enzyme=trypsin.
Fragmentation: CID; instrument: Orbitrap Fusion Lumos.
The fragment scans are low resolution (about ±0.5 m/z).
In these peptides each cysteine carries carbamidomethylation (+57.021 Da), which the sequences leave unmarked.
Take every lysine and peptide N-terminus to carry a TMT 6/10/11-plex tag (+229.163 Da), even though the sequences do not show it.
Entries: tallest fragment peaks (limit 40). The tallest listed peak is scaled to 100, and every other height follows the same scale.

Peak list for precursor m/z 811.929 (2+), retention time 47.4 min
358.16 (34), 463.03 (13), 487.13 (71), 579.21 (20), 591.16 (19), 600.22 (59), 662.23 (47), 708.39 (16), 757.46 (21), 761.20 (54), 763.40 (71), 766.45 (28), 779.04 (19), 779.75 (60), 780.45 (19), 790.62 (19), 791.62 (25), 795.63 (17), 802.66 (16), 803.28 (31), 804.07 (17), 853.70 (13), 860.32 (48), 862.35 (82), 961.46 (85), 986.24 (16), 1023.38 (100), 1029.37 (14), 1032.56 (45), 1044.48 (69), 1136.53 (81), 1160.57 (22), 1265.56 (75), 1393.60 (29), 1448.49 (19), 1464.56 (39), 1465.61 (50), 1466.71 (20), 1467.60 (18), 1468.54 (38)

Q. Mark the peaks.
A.
| m/z | ion |
|---|---|
| 1023.38 | y9 |
| 961.46 | b6 |
| 862.35 | b5 |
| 1136.53 | y10 |
| 1265.56 | y11 |
| 487.13 | b2 |
| 763.40 | b4 |
| 600.22 | b3 |
| 761.20 | y7 |
| 860.32 | y8 |
| 662.23 | y6 |
| 1032.56 | b7 |
| 358.16 | b1 |
| 803.28 | prec-H2O²⁺ |
| 1160.57 | b8 |
| 591.16 | y5 |
| 463.03 | y4 |

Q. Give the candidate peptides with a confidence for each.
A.
#1 QELYVVAQGACR [high, 99%]